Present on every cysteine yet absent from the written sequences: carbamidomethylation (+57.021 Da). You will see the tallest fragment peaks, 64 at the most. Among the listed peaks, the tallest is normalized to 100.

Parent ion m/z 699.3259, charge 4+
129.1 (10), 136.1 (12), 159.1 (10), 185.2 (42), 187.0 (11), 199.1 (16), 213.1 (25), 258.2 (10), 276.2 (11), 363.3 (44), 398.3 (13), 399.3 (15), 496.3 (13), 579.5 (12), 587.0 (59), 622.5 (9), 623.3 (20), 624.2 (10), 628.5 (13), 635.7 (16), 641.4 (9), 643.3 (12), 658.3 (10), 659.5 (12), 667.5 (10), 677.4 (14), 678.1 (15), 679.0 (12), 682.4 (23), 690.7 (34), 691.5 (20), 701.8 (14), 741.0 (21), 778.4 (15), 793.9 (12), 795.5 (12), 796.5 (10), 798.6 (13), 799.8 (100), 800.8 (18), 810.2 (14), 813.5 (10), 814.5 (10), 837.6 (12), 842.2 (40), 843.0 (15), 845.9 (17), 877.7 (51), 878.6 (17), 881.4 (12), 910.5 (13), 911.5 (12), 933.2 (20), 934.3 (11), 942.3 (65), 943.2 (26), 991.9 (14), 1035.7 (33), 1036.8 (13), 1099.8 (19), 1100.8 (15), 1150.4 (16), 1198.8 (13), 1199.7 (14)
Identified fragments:
276.2: y2
741.0: y12++
798.6: y13++
842.2: y14++
877.7: y15++
942.3: y16++
628.5: y16+++
991.9: y17++
690.7: y18+++
1099.8: y19++
1150.4: y20++
1198.8: y21++
799.8: y21+++
213.1: b2
399.3: b4
496.3: b5
813.5: b8
1199.7: b12
129.1: y1-H2O
258.2: y2-H2O
185.2: a2
Leading candidate: VLGEPTESVEASDAEDEKKLEM(ox)DEK (very high, 99%)
Modified residues: oxidation on M22
Formula: C115H188N28O50S
Theoretical neutral mass: 2793.2750 Da
Precursor mass error: -0.2 ppm
Share of listed intensity explained: 44%
Cleavages seen: 12 of 24
Species: Toxoplasma gondii
Residues whose order the peaks leave open: V1-L2, G3-E4, A14-D23, E24-K25

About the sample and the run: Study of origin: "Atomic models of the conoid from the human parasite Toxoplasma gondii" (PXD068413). The analysed material came from Toxoplasma gondii. Proteolysis was carried out with trypsin. Spectra from Orbitrap Eclipse. Fragments were measured at unit resolution, so match them within 0.5 m/z.